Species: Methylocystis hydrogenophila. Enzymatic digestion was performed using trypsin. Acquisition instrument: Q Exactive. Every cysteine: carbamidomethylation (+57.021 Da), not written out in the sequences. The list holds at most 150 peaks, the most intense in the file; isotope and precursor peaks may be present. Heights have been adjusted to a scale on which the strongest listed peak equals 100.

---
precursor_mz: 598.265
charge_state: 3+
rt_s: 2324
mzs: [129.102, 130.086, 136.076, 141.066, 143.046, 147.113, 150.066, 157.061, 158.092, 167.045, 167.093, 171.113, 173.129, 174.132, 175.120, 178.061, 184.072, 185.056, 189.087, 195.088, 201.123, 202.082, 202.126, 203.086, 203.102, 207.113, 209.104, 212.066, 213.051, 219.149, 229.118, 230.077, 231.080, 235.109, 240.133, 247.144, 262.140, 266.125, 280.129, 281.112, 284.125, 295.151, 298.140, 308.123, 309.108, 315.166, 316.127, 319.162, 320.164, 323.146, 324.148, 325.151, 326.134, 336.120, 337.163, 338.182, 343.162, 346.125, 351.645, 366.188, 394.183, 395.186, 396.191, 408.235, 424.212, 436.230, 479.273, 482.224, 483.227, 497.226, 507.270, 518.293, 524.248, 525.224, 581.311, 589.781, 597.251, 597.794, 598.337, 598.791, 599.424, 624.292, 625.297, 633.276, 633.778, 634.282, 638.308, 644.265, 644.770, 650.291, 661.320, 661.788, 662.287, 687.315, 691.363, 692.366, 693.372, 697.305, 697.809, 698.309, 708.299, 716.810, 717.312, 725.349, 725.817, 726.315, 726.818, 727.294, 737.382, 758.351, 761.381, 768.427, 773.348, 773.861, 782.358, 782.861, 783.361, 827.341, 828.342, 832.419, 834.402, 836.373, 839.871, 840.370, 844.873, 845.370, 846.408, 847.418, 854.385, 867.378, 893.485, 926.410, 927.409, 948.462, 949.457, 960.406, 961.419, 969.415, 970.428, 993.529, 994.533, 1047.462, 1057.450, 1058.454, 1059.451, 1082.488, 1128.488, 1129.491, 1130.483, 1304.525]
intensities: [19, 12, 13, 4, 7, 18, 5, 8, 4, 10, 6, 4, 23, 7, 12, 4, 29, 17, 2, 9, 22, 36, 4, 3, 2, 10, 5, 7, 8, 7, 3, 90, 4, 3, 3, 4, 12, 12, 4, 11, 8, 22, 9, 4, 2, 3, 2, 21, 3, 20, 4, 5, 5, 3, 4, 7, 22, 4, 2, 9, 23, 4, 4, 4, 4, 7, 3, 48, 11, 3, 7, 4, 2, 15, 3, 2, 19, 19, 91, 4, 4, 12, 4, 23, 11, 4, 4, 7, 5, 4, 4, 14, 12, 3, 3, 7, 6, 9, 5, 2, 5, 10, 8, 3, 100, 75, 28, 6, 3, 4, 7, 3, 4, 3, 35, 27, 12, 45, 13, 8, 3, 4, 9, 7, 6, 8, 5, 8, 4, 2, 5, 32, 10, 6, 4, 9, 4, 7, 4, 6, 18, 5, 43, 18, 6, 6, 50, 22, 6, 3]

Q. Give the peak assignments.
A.
- 129.102: y_1-H2O
- 130.086: y_1-NH3
- 136.076: Y immonium
- 147.113: y_1
- 167.093: int GH-CO
- 171.113: int IG
- 173.129: int VT-CO
- 174.132: int VT-CO 13C
- 195.088: int GH
- 201.123: int VT
- 202.082: a_2
- 202.126: int VT 13C
- 203.086: int AM
- 209.104: int HA
- 212.066: b_2-H2O
- 213.051: b_2-NH3
- 229.118: int DI
- 230.077: b_2
- 231.080: b_2 13C
- 262.140: y_2
- 266.125: int AGH
- 315.166: a_3
- 319.162: y_3
- 320.164: y_3 13C
- 323.146: int GAGH
- 324.148: int GAGH 13C
- 325.151: b_3-H2O
- 326.134: b_3-NH3
- 336.120: int DYG
- 337.163: int AGHA
- 343.162: b_3
- 346.125: int TED
- 482.224: y_4
- 483.227: y_4 13C
- 633.276: y_11++
- 633.778: y_11++ 13C
- 634.282: y_11++ 13C2
- 661.788: y_12++
- 662.287: y_12++ 13C
- 697.305: y_13++
- 697.809: y_13++ 13C
- 698.309: y_13++ 13C2
- 716.810: y_14-H2O++
- 717.312: y_14-H2O++ 13C
- 725.817: y_14++
- 726.315: y_14++ 13C
- 726.818: y_14++ 13C2
- 773.348: y_15-H2O++
- 782.358: y_15++
- 782.861: y_15++ 13C
- 783.361: y_15++ 13C2
- 827.341: y_7
- 828.342: y_7 13C
- 839.871: y_16++
- 840.370: y_16++ 13C
- 867.378: b_9
- 926.410: y_8
- 927.409: y_8 13C
- 1057.450: y_9
- 1058.454: y_9 13C
- 1059.451: y_9 13C2
- 1128.488: y_10
- 1129.491: y_10 13C

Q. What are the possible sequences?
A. NDIGAGHAMVTEDYGDK, 0.99

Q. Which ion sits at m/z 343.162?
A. The signal at m/z 343.162 is annotated b_3: the first 3 residues (NDI), charge 1+.

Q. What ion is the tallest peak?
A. m/z 725.817 is y_14++: the last 14 residues (GAGHAMVTEDYGDK), charge 2+.